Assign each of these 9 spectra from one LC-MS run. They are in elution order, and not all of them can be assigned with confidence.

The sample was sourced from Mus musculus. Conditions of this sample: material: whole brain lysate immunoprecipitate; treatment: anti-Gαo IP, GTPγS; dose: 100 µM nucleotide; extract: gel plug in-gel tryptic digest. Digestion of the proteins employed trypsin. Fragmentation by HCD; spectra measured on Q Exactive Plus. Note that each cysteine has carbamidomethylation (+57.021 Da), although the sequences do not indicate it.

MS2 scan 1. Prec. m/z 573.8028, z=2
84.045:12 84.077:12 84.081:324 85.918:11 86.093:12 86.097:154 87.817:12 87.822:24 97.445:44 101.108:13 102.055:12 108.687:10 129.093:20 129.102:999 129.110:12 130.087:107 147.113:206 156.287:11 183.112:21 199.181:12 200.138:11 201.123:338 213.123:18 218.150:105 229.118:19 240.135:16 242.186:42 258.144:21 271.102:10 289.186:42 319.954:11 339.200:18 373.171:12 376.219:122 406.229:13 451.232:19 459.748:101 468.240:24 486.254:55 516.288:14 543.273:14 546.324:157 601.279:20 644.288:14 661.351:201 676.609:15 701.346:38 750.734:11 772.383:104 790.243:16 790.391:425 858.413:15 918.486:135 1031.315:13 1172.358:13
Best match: N(+0.98)LKEDGISAAK
Posterior probability: 99%
Precursor error: -1.5 ppm | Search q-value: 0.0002 | Species: Mus musculus | Neutral mass: 1145.591 Da | Order taken from the database: G6-I7
What each peak is: {"84.05": "E-H2O immonium", "84.08": "K-NH3 immonium", "86.10": "L/I immonium", "101.11": "K immonium", "102.06": "E immonium", "129.10": "y1-H2O", "130.09": "y1-NH3", "147.11": "y1", "200.14": "y2-H2O", "201.12": "a2", "218.15": "y2", "229.12": "b2", "240.14": "KE-H2O internal", "242.19": "LK internal", "258.14": "KE internal", "289.19": "y3", "339.20": "b3-H2O", "373.17": "KED internal", "376.22": "y4", "451.23": "y9-NH3++", "459.75": "y9++", "468.24": "b4-H2O", "486.25": "b4", "516.29": "y10++", "546.32": "y6", "601.28": "b5", "661.35": "y7", "772.38": "y8-H2O", "790.39": "y8", "858.41": "b8", "918.49": "y9"}

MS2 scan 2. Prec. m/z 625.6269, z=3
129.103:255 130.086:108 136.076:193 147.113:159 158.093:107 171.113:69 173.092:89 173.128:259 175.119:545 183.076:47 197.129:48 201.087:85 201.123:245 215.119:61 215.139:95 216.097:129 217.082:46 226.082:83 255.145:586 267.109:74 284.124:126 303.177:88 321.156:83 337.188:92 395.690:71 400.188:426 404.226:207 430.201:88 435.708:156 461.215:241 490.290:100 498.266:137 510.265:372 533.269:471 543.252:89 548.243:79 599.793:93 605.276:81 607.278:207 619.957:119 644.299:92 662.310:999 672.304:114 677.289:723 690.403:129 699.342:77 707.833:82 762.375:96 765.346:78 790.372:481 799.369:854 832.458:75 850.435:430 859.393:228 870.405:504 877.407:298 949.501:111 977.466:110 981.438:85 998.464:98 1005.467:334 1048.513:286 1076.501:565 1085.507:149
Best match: (+42.01)-RFDSELSQAHEETQR
Posterior probability: 70%
Neutral mass: 1873.859 Da
What each peak is: {"158.09": "y1-NH3", "173.13": "LS-CO internal", "175.12": "y1", "201.12": "LS internal", "216.10": "SQ internal", "217.08": "SE internal", "267.11": "HE internal", "303.18": "y2", "395.69": "b6++", "400.19": "y6++", "404.23": "y3", "430.20": "b7-H2O++", "435.71": "y7++", "461.22": "b3", "533.27": "y4", "543.25": "y9++", "548.24": "b4", "599.79": "y10++", "607.28": "b10++", "619.96": "precursor-NH3+++", "644.30": "y5-H2O", "662.31": "y5", "677.29": "b5", "707.83": "y12++", "762.38": "a6", "765.35": "y13++", "790.37": "b6", "799.37": "y6", "859.39": "b7-H2O", "870.41": "y7", "877.41": "b7", "977.47": "a8", "981.44": "y8-NH3", "998.46": "y8", "1005.47": "b8", "1048.51": "a9", "1076.50": "b9", "1085.51": "y9"}

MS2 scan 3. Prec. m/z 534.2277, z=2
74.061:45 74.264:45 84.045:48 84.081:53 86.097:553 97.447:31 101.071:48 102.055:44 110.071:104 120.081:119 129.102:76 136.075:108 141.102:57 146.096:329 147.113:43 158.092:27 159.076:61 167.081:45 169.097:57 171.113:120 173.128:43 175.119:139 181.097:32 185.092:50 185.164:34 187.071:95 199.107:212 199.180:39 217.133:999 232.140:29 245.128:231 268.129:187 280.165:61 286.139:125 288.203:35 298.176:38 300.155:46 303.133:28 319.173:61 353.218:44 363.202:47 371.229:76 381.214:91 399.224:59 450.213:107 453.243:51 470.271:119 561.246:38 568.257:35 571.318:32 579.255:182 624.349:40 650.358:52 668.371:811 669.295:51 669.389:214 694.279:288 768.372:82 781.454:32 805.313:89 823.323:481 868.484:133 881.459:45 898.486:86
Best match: (+26.02)-AFEDEMSGR
Posterior probability: 75%
Neutral mass: 1066.441 Da
What each peak is: {"84.05": "E-H2O immonium", "102.06": "E immonium", "120.08": "F immonium", "158.09": "y1-NH3", "175.12": "y1", "217.13": "a2", "232.14": "y2", "245.13": "b2", "319.17": "y3", "450.21": "y4", "561.25": "y5-H2O", "579.26": "y5", "694.28": "y6", "805.31": "y7-H2O", "823.32": "y7"}

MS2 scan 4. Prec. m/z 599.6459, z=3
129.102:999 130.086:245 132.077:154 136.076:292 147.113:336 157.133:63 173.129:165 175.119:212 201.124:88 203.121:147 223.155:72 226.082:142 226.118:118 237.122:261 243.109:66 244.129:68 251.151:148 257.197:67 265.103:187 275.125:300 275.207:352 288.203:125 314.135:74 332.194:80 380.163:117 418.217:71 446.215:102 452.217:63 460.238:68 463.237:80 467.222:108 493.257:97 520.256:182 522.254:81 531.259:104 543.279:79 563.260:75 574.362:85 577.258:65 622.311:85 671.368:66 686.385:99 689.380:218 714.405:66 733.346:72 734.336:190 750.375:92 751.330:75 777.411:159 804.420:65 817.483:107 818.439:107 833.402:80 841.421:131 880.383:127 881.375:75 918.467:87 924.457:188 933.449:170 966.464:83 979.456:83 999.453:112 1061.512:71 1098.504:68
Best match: NQHLEEEVKDLADKK with an M+1 precursor
Posterior probability: 99%
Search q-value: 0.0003 | Species: Mus musculus | Neutral mass: 1795.916 Da (M+1 peak) | Order taken from the database: N1-Q2, L11-D13
What each peak is: {"129.10": "y1-H2O", "130.09": "y1-NH3", "147.11": "y1", "226.08": "b2-NH3", "243.11": "b2", "257.20": "y2-H2O", "275.21": "y2", "380.16": "b3", "493.26": "b4", "574.36": "y5", "671.37": "y6-H2O", "689.38": "y6", "751.33": "b6", "777.41": "y13++", "817.48": "y7", "880.38": "b7", "979.46": "b8"}

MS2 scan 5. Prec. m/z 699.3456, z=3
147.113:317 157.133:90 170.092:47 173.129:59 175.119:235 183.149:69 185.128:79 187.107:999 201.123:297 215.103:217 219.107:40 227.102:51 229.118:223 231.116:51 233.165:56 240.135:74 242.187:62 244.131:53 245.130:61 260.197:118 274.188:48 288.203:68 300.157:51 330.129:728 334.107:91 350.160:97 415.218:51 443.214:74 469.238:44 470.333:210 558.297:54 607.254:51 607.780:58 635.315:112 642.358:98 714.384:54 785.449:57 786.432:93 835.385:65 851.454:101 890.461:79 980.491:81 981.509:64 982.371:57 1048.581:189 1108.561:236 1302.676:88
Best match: N(+0.98)VDLLSDMVQEHDEPILK
Posterior probability: 98%
Precursor error: +0.3 ppm | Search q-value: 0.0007 | Species: Mus musculus | Neutral mass: 2095.015 Da | Order taken from the database: N1-V2, L5-V9, Q10-E11, H12-E14, P15-I16
What each peak is: {"147.11": "y1", "173.13": "LS-CO internal", "187.11": "a2", "201.12": "LS internal", "215.10": "b2", "227.10": "EP internal", "229.12": "DL internal", "231.12": "MV internal", "242.19": "y2-H2O", "260.20": "y2", "330.13": "b3", "334.11": "SDM internal", "415.22": "a4", "443.21": "b4", "470.33": "y4", "851.45": "y7", "1108.56": "y9"}

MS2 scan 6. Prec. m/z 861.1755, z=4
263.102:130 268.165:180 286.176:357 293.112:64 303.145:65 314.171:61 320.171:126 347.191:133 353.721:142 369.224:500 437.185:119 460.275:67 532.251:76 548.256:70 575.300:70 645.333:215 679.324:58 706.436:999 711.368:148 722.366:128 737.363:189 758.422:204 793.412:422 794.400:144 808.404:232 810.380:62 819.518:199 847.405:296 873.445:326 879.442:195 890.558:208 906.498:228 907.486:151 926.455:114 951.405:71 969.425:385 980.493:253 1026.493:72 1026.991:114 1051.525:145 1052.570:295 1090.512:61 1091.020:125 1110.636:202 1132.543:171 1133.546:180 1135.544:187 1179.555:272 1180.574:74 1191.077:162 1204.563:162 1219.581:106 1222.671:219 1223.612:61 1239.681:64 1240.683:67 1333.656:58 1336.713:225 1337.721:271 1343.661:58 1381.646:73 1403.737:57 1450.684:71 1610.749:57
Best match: YRPDLIDFDSLDEQNVEKNNQLAFDIAEK with an M+2 precursor
Posterior probability: 80%
Neutral mass: 3440.673 Da (M+2 peak)
What each peak is: {"303.15": "b2-NH3", "314.17": "b5-H2O++", "320.17": "b2", "347.19": "y3", "460.28": "y4", "532.25": "b4", "575.30": "y5", "645.33": "b5", "722.37": "y6", "758.42": "b6", "793.41": "y7", "873.45": "b7", "906.50": "y8", "1135.54": "b9", "1204.56": "b10-H2O", "1450.68": "b12"}

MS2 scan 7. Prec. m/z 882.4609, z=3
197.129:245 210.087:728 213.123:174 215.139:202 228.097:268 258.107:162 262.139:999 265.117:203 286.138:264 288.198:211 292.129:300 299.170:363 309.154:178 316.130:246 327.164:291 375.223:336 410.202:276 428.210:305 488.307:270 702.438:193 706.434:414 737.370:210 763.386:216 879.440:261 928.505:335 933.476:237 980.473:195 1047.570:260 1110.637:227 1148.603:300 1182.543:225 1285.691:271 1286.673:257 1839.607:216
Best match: (+42.01)-QGVTPLHLASQEGHTDMVTLLLDK
Posterior probability: 40%
Neutral mass: 2644.361 Da
What each peak is: {"197.13": "TL-H2O internal", "210.09": "b2-H2O", "215.14": "TL internal", "228.10": "b2", "258.11": "QE internal", "262.14": "y2", "299.17": "a3", "309.15": "b3-H2O", "327.16": "b3", "375.22": "y3", "410.20": "b4-H2O", "428.21": "b4", "488.31": "y4", "702.44": "y6", "879.44": "y16++", "1047.57": "y9", "1148.60": "y10", "1285.69": "y11"}

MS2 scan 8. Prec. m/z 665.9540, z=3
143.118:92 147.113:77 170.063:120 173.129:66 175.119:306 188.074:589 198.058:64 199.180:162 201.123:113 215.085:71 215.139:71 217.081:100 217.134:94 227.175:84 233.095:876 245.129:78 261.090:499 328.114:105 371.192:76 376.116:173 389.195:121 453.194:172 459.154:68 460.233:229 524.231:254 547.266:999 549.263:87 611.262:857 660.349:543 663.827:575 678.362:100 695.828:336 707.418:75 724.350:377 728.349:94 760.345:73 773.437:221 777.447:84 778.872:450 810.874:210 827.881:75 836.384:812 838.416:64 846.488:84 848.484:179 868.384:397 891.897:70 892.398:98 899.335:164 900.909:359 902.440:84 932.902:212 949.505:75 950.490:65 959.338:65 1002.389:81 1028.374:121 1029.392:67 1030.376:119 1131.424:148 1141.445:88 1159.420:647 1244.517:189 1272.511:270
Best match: MEDTEPFSAELLSAMM(+15.99)R and a sodium ion in place of a proton (+21.982 Da), position not fixed by the fragments
Posterior probability: 50%
Alternative assignments: MEDTEPFSAELLSAM(+15.99)MR with a sodium ion in place of a proton (+21.982 Da) (unlocalised) (prob. 40%)
The doubt is over which residue is modified.
Species: Mus musculus | Neutral mass: 1994.840 Da
What each peak is, taking the likeliest candidate: {"175.12": "y1", "233.10": "a2", "261.09": "b2", "376.12": "b3", "389.20": "y3-CH4SO", "453.19": "y3", "459.15": "b4-H2O", "460.23": "y4-CH4SO", "524.23": "y4", "547.27": "y5-CH4SO", "611.26": "y5", "660.35": "y6-CH4SO", "724.35": "y6", "728.35": "y13-CH4SO++", "760.35": "y13++", "773.44": "y7-CH4SO", "778.87": "y14-CH4SO++", "810.87": "y14++", "836.38": "y15-CH4SO++", "868.38": "y15++", "900.91": "y16-CH4SO++", "932.90": "y16++", "959.34": "b8", "1002.39": "a9", "1030.38": "b9", "1131.42": "a10", "1159.42": "b10", "1244.52": "a11", "1272.51": "b11"}

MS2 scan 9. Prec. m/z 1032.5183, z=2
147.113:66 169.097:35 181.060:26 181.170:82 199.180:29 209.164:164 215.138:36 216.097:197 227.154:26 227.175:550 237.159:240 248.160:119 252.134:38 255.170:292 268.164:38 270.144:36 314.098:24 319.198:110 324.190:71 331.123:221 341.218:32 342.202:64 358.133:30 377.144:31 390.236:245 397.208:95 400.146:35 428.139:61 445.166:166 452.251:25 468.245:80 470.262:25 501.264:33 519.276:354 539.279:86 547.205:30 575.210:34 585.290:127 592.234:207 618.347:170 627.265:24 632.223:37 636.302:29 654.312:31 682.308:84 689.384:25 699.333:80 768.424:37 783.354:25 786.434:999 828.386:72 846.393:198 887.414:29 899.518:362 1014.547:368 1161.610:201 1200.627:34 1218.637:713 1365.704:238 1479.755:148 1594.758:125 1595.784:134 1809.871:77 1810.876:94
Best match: (+42.01)-LVSQDNFGFDLPAVEAATK
Posterior probability: 75%
Neutral mass: 2063.022 Da
What each peak is: {"147.11": "y1", "169.10": "PA internal", "216.10": "SQ internal", "227.18": "a2", "237.16": "b2-H2O", "248.16": "y2", "255.17": "b2", "268.16": "PAV internal", "319.20": "y3", "324.19": "b3-H2O", "331.12": "SQD internal", "342.20": "b3", "358.13": "QDN internal", "377.14": "DNF internal", "390.24": "y4", "397.21": "DLPA internal", "445.17": "SQDN internal", "452.25": "b4-H2O", "468.25": "PAVEA internal", "470.26": "b4", "501.26": "y5-H2O", "519.28": "y5", "539.28": "PAVEAA internal", "585.29": "b5", "618.35": "y6", "682.31": "b6-NH3", "689.38": "y7", "699.33": "b6", "768.42": "y8-H2O", "786.43": "y8", "828.39": "b7-H2O", "846.39": "b7", "899.52": "y9", "1014.55": "y10", "1161.61": "y11", "1200.63": "y12-H2O", "1218.64": "y12", "1365.70": "y13", "1479.76": "y14", "1594.76": "y15", "1809.87": "y17", "1810.88": "y17 M+1"}